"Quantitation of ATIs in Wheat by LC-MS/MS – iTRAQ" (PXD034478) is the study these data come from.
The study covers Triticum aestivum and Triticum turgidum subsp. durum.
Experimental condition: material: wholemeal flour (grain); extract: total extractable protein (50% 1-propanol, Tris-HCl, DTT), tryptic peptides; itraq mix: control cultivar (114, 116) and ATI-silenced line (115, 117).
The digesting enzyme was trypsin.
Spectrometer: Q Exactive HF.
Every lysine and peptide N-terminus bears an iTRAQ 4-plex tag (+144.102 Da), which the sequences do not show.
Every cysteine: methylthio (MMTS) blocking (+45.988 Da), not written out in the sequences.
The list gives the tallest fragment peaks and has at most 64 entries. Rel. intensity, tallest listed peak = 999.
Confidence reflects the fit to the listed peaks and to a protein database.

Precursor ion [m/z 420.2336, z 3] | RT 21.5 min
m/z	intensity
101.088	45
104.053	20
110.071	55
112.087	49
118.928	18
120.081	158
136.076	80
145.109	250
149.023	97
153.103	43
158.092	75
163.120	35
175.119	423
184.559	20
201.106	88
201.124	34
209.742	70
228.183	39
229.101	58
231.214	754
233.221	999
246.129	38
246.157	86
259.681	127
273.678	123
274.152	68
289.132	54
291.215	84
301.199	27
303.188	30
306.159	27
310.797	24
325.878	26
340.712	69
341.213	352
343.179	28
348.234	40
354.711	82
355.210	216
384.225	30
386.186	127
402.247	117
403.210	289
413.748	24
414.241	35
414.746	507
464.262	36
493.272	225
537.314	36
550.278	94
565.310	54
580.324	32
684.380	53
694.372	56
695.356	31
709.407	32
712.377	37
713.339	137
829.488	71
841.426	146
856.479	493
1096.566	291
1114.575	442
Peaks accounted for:
175.12,y1 +R
306.16,y2 +M
403.21,y3 +P
550.28,y4 +F
713.34,y5 +Y
493.27,y6++ +K
274.15,b1 +E
273.68,b2++ +K
709.41,b3 +Y
355.21,b3++
856.48,b4 +F
158.09,y1-NH3
289.13,y2-NH3
386.19,y3-NH3
246.16,a1
104.05,Imm-M
112.09,Imm-R-NH3
120.08,Imm-F
136.08,Imm-Y
145.11,cleaved tag
Interpretation: EKYFPMR (99%)
Mods: only the fixed ones
Calculated mass: 1257.6783 Da
Explained intensity: 36%
Cleavages seen: 6 of 6
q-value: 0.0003
Neutral mass: 1257.679 Da